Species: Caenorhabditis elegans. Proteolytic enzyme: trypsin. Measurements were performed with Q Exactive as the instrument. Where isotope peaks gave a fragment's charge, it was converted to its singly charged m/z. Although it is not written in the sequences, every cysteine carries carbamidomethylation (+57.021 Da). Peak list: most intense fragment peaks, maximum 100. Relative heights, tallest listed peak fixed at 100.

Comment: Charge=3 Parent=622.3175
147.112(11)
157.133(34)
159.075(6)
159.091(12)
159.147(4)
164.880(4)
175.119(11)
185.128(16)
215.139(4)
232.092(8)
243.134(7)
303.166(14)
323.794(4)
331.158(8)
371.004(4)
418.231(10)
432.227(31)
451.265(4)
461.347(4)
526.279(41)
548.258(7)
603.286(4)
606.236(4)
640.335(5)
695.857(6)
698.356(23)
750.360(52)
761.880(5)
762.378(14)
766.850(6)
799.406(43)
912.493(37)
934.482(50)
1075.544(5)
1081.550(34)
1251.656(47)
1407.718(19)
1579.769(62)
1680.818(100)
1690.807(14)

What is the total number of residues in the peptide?
Number of residues: 16.

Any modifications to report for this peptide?
None to report.

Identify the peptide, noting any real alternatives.
1. ALTGDQLDDVTRELYR (firm)

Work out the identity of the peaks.
ion	m/z
a2	157.13
int(TG)	159.08
y1	175.12
b2	185.13
int(LT)	215.14
int(EL)	243.13
y3	451.27
y8(2+)	526.28
y10(2+)	640.34
y11-17(2+)	695.86
y12(2+)	761.88
y11	1407.72
y13	1579.77
y14	1680.82

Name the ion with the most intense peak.
The peak at m/z 1680.818 is assigned to y14, which represents the last 14 residues (TGDQLDDVTRELYR), charge 1+.

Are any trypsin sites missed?
1; cleavage was missed after R12.

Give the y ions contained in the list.
y1, y3, y8, y10, y11, y12, y13 and y14.

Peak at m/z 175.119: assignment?
m/z 175.119 is due to y1, that is, the last residue (R), charge 1+.